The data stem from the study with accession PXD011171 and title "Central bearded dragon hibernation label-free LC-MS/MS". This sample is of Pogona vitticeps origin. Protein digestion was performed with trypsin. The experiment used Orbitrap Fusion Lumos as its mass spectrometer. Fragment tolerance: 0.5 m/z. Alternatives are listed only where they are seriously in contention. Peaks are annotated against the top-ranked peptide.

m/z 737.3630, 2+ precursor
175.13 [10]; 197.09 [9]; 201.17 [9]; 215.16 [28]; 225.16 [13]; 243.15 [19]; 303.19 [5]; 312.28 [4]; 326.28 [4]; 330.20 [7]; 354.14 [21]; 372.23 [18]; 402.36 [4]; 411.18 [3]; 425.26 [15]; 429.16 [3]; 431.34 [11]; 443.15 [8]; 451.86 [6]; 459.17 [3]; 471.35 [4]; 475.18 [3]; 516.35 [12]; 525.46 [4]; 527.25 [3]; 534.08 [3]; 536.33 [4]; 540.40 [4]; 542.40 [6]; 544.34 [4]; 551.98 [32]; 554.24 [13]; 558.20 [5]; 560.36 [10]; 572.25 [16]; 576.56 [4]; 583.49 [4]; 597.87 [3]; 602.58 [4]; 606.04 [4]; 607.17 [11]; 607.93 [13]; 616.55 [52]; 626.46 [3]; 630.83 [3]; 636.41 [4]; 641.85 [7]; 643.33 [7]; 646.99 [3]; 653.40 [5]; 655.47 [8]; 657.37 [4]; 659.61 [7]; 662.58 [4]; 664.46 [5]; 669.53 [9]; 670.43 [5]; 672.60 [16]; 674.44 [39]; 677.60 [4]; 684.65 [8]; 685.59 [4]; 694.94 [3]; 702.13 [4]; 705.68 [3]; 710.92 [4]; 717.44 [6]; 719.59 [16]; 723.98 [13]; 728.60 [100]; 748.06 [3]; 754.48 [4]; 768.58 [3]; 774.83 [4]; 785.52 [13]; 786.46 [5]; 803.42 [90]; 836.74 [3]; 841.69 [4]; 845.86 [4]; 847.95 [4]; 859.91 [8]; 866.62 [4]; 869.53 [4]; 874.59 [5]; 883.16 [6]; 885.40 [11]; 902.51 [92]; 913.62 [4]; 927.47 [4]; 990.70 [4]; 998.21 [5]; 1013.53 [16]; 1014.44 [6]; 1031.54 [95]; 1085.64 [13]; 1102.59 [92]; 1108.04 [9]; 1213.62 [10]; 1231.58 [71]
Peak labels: 175.13 y1, 303.19 y2, 431.34 y3, 560.36 y4, 674.44 y5, 803.42 y6, 902.51 y7, 1031.54 y8, 516.35 y8 2+, 1102.59 y9, 551.98 y9 2+, 1231.58 y10, 616.55 y10 2+, 243.15 b2, 372.23 b3, 443.15 b4, 572.25 b5, 542.40 y4-H2O, 657.37 y5-NH3, 885.40 y7-NH3, 1013.53 y8-H2O, 1085.64 y9-NH3, 1213.62 y10-H2O, 225.16 b2-H2O, 354.14 b3-H2O, 425.26 b4-H2O, 554.24 b5-H2O, 653.40 b6-H2O, 215.16 a2, 544.34 a5, 643.33 a6, 728.60 prec-H2O 2+
Match: ELEAEVENEQKR
Probability: 99%
PTMs: none
Molecular formula: C60H100N18O25
Calculated mass: 1472.7107 Da
Precursor error: +0.5 ppm
Explained intensity: 72%
Precursor neutral mass: 1472.711 Da
Order taken from the database: E1-L2